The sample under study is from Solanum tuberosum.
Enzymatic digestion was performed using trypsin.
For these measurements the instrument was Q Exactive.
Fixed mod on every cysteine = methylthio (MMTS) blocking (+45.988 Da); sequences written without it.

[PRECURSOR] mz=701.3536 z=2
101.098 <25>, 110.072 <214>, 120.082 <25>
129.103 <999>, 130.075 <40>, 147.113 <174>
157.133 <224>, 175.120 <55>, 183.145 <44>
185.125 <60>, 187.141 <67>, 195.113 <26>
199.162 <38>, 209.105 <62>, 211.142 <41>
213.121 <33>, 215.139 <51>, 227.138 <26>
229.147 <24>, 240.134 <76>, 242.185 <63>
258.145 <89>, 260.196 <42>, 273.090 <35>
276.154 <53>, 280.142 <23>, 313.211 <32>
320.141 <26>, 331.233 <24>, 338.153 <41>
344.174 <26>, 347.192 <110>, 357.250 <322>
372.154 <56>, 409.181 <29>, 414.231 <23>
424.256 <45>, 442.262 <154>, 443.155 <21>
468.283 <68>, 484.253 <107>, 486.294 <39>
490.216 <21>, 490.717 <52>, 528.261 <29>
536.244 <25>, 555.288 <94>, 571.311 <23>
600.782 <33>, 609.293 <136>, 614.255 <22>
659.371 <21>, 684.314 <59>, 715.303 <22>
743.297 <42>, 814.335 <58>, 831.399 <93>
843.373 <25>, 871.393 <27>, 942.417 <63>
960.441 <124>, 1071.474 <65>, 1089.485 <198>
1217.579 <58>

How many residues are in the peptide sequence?
Its length is 12 residues.

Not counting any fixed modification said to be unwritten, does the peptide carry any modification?
No.

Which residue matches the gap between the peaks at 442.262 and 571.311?
Spacing 129.049 -> glutamate (E), residue mass 129.043.

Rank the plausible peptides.
ALKEEFEAHAEK [99%]

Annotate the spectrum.
110.07 -> immonium H, 120.08 -> immonium F, 129.10 -> y1-H2O, 147.11 -> y1, 157.13 -> a2, 209.11 -> int. AH, 242.19 -> int. LK, 258.15 -> y2-H2O, 276.15 -> y2, 280.14 -> int. AHA, 347.19 -> y3, 409.18 -> int. EAHA, 424.26 -> b4-H2O, 442.26 -> b4, 484.25 -> y4, 528.26 -> b9²⁺, 536.24 -> y9-H2O²⁺, 555.29 -> y5, 571.31 -> b5, 600.78 -> y10-NH3²⁺, 609.29 -> y10²⁺, 831.40 -> y7, 960.44 -> y8, 1071.47 -> y9-H2O, 1089.49 -> y9, 1217.58 -> y10

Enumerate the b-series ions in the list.
b4, b5 and b9.